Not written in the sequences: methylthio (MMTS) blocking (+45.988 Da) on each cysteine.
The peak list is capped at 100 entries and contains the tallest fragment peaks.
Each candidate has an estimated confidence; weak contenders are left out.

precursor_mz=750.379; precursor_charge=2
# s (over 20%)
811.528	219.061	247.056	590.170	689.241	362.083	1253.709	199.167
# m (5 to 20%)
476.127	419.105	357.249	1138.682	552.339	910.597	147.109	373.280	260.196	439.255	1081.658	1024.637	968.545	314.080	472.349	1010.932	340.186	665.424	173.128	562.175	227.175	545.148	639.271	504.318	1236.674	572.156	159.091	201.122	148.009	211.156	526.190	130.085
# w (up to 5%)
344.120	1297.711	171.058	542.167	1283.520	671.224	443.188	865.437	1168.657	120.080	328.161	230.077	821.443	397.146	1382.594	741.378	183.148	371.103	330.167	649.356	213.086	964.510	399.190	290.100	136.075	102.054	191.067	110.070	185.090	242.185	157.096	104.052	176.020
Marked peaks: immonium E = 102.054, y1-NH3 = 130.085, b1 = 176.020, a2 = 219.061, internal LI = 227.175, internal DGG = 230.077, y2-H2O = 242.185, b2 = 247.056, y2 = 260.196, internal GGNV = 328.161, internal PLE = 340.186, internal DGGN = 344.120, b3 = 362.083, y3 = 373.280, b4 = 419.105, internal VPLE = 439.255, y4 = 472.349, b5 = 476.127, internal PLEVL = 552.339, a6 = 562.175, b6-H2O = 572.156, b6 = 590.170, internal PLEVLI = 665.424, b7-H2O = 671.224, b7 = 689.241, precursor-H2O^2 = 741.378, y7 = 811.528, y8 = 910.597, y9 = 1024.637, y10 = 1081.658, y11 = 1138.682, y12-NH3 = 1236.674, y12 = 1253.709
Candidates:
#1 [Delta:H(2)C(2)]-CADGGNVPLEVLIK [90%]
Mods: an acetaldehyde adduct on the N-terminus
Calculated monoisotopic mass: 1498.7524 Da
Share of listed intensity explained: 72%
Taxon: Heligmosomoides polygyrus
Order not shown by the fragments: P8-E10, I13-K14

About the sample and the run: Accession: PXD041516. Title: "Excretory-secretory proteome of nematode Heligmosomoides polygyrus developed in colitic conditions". This sample is of Heligmosomoides polygyrus bakeri origin. Conditions of this sample: material: excretory-secretory products; time: L4 stage (6 days post infection). The digesting enzyme was trypsin. Spectra from LTQ Orbitrap Elite.